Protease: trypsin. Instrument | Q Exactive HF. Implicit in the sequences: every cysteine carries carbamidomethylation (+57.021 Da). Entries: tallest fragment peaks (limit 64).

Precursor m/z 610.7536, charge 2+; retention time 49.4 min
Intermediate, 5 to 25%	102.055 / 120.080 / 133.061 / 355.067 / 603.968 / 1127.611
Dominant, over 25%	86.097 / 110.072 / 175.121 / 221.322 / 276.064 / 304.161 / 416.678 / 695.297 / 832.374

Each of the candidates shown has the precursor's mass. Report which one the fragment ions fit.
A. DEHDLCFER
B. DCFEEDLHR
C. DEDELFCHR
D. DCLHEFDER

Chosen: D (DCLHEFDER). For the b and y ions, the match counts are 2 for A, 2 for B, 1 for C and 6 for D.

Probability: 99%
Fragment ions: immonium L/I 86.097, immonium E 102.055, immonium H 110.072, immonium F 120.080, y1 175.121, b2 276.064, y2 304.161, y6^2+ 416.678, y5 695.297, y6 832.374